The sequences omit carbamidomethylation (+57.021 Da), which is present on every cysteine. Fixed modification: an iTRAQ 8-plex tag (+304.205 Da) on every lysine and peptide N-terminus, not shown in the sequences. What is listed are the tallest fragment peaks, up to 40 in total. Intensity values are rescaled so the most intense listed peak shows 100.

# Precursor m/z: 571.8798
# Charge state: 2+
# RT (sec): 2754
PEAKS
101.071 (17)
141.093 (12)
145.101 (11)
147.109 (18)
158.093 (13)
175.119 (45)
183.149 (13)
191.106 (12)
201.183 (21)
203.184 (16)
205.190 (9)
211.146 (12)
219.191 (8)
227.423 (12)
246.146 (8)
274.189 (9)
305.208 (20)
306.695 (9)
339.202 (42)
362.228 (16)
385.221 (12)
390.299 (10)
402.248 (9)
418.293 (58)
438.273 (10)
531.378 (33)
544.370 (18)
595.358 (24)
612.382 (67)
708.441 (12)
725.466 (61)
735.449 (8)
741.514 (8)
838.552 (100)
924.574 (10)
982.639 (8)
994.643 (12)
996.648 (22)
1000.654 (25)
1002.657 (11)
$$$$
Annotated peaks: 175.119 y1+, 274.189 y2+, 402.248 y3+, 612.382 y5+, 306.695 y5++, 725.466 y6+, 418.293 b1+, 531.378 b2+, 741.514 b4+, 158.093 y1-NH3+, 385.221 y3-NH3+, 595.358 y5-NH3+, 708.441 y6-NH3+, 390.299 a1+, 183.149 internal LP-CO, 211.146 internal LP, 339.202 internal PLQ, 438.273 internal PLQV, 101.071 imm. Q
Peptide: ILPLQVR, 0.90
PTMs: only the fixed ones | Mass error: -3.4 ppm | Intensity explained: 55% | Cleavages seen: 5 of 6 | Precursor neutral mass: 1141.745 Da | Order taken from the database: P3-L4

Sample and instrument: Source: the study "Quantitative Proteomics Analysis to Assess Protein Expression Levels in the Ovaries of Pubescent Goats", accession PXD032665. Origin (species): Capra hircus. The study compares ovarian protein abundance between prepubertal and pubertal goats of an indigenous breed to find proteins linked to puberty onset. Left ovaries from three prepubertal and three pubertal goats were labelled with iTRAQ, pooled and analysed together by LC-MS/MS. The sample: strain: Anhui white goat; material: ovary; itraq mix: prepubertal and pubertal ovaries. Cleavage enzyme: trypsin. MS/MS acquired on Q Exactive HF.